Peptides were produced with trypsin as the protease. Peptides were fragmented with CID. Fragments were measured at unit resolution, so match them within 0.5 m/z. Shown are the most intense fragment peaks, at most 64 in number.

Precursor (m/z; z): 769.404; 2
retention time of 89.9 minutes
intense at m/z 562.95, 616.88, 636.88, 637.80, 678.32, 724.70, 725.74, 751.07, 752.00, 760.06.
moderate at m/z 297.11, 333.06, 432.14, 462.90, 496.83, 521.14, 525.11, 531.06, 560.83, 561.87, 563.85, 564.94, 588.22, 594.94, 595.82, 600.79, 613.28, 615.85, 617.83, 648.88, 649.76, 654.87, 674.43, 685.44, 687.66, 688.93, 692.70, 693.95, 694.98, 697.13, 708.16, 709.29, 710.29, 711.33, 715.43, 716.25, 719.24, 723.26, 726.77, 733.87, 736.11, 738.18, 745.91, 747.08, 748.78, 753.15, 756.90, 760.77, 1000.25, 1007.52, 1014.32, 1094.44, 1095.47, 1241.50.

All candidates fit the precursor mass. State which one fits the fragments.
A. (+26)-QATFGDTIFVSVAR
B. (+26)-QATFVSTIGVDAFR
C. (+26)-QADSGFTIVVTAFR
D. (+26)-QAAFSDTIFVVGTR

D, (+26)-QAAFSDTIFVVGTR. Looking at matched b and y ions, we get 6 for A, 1 for B, 1 for C and 10 for D.

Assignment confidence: good
Marked peaks:
297.11  b3
333.06  y3
432.14  y4
531.06  b5 or y5
678.32  y6
719.24  a7
760.06  prec-H2O^2
1007.52  y9
1094.44  y10
1095.47  y10 iso1
1241.50  y11